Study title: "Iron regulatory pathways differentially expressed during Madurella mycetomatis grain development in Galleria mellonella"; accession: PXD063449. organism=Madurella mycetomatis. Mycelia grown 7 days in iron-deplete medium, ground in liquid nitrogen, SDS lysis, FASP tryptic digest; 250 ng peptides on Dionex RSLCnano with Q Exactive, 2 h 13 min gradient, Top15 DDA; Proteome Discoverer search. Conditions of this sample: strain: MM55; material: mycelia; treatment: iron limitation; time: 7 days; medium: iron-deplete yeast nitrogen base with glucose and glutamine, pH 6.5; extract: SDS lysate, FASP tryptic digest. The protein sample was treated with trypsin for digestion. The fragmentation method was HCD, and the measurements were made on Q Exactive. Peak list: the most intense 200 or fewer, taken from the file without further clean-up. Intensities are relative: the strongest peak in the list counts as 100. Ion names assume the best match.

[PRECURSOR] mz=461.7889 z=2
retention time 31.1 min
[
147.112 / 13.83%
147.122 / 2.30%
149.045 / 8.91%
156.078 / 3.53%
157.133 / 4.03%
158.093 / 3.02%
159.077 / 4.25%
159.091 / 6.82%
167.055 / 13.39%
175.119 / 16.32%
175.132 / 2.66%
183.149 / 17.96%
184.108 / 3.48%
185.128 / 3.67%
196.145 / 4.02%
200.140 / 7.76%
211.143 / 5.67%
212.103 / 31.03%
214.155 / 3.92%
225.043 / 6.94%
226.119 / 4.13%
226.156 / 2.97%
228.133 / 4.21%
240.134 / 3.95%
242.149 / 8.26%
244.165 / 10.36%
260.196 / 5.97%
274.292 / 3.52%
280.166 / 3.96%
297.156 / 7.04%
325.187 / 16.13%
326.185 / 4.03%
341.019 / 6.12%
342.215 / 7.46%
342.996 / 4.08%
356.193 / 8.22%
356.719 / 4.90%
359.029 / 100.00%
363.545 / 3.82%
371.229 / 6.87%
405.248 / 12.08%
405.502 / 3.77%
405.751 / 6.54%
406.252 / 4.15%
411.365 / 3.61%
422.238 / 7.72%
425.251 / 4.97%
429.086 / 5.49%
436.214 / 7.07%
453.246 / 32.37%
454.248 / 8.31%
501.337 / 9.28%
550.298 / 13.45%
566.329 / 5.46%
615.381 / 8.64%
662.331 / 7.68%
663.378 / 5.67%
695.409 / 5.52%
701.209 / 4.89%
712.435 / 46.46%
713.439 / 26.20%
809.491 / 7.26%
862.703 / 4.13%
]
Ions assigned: 147.11 y_1 | 183.15 a_2 | 211.14 b_2 | 260.20 y_2 | 325.19 internal PNL | 356.19 internal NLQ | 356.72 y_6(2+) | 371.23 y_3-17 | 405.25 y_7(2+) | 405.75 y_7(2+) 13C | 406.25 y_7(2+) 13C2 | 422.24 b_4 | 453.25 internal PNLQ | 454.25 internal PNLQ 13C | 501.34 y_4 | 550.30 internal PPNLQ | 566.33 internal PNLQI | 615.38 y_5 | 663.38 b_6 | 695.41 y_6-17 | 712.44 y_6 | 713.44 y_6 13C | 809.49 y_7
Leading candidate: LPPNLQIK
Match confidence: 99%
Formula: C43H75N11O11 | Calculated monoisotopic mass: 921.5648 Da | Precursor error: -1.6 ppm | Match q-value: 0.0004 | Source protein: 60S ribosomal protein L38 (MMYC01_209762, A0A175VQ56) | Measured neutral mass: 921.563 Da | Residues the ladder does not order: L5-Q6